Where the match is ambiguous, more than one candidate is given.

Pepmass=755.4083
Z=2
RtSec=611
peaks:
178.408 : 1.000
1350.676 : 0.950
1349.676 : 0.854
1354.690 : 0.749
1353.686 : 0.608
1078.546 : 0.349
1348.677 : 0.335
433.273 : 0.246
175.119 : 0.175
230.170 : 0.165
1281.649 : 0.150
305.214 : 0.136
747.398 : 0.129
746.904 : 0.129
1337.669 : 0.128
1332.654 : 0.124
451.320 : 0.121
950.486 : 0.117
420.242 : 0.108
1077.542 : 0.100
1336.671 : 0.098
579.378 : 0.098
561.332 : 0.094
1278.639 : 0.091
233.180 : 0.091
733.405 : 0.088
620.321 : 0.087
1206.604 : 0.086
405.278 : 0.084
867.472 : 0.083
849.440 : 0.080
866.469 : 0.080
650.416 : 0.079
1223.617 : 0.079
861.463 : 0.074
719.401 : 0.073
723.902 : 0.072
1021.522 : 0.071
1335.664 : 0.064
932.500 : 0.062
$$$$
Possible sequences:
- (tmtpro)-QGATGFGQGNIR, 0.90
Formula: C58[13C]7H105N19[15N]2O20 | Theoretical neutral mass: 1508.8020 Da | Precursor error: +0.0 ppm | Bond coverage: 5 of 11 | Protein: 4-hydroxyphenylpyruvate dioxygenase-like protein (HPDL, Q96IR7) | Residues: 344-355 | Taxon: Homo sapiens | Observed mass: 1508.802 Da | Residues whose order the peaks leave open: G2-A3, T4-G5, G7-I11
Fragment assignments: 175.119 -> y1, 1077.542 -> y11, 433.273 -> b1, 561.332 -> b3, 719.401 -> b5, 866.469 -> b6, 849.440 -> b6-NH3, 405.278 -> a1, 305.214 -> tag ion, 867.472 -> b6 13C

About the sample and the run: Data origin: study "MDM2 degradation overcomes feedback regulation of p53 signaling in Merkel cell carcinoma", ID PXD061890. Source species: Homo sapiens. The protease here was trypsin. The spectra come from Orbitrap Fusion Lumos, and fragmentation was by HCD.